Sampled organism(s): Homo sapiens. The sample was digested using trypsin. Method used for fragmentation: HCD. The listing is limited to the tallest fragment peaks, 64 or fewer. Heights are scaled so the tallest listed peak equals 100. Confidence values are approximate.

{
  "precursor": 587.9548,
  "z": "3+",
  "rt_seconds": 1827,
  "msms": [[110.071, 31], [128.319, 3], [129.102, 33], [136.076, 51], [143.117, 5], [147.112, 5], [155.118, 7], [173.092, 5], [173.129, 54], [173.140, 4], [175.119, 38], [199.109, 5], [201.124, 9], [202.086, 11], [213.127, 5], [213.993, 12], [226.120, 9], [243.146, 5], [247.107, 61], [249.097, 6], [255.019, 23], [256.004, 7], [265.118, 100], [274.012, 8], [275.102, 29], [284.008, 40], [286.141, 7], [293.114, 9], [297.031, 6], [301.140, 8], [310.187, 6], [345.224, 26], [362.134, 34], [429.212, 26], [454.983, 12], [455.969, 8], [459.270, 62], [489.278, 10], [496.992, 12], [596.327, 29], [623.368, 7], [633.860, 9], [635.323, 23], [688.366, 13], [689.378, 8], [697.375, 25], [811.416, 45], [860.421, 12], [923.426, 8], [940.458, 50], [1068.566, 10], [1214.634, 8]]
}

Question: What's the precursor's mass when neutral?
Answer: 1760.843 Da, from (m/z − 1.00728) × 3.

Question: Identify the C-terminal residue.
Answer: Arginine (R).

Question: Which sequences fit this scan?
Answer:
  EYSISNKENTHNGLR (prob. 99%)

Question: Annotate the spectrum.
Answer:
- immonium H, 110.071
- immonium Y, 136.076
- int SI-CO, 173.129
- y1, 175.119
- int SI, 201.124
- int NK, 243.146
- a2, 265.118
- b2-H2O, 275.102
- b2, 293.114
- y3, 345.224
- b3-H2O, 362.134
- y4, 459.270
- y5, 596.327
- y11^2, 635.323
- y6, 697.375
- y7, 811.416
- y8-NH3, 923.426
- y8, 940.458
- y9, 1068.566

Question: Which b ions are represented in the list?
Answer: b2.